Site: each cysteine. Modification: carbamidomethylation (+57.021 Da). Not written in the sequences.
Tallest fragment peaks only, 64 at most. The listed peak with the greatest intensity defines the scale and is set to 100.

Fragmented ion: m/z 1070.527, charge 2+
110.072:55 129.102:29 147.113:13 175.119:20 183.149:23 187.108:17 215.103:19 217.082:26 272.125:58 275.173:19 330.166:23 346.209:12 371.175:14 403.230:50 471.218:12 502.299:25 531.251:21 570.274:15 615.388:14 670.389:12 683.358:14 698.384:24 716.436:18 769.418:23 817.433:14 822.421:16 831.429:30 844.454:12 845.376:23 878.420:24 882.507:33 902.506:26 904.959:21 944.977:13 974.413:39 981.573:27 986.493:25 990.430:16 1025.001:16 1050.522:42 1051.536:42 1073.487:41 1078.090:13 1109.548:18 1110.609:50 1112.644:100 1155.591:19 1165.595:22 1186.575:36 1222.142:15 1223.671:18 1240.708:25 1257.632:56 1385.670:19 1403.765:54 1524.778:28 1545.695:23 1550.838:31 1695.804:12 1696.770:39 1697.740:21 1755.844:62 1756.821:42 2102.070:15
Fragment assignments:
m/z 175.119: y1
m/z 531.251: y5
m/z 845.376: y8
m/z 974.413: y9
m/z 1073.487: y10
m/z 1186.575: y11
m/z 1385.670: y13
m/z 1545.695: y14
m/z 1755.844: y16
m/z 878.420: y16^2+
m/z 215.103: b2
m/z 272.125: b3
m/z 1050.522: b10-17
m/z 187.108: a2
m/z 371.175: PLC internal
m/z 570.274: PLCQA internal
m/z 683.358: PLCQAL internal
Proposed sequence: DVGLPLCQALVEAQDGSPDR - firm, 99%
Chemical formula: C89H146N26O33S
Calculated mass: 2139.0266 Da
Matched intensity: 28%
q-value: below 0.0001
Observed mass: 2139.039 Da

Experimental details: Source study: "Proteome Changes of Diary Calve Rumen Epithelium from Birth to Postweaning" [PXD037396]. In terms of species, the sample is from Bos taurus. Experimental condition: strain: Holstein; material: rumen epithelium. Digest: trypsin. For these measurements the instrument was Q Exactive HF and fragmentation was done by HCD.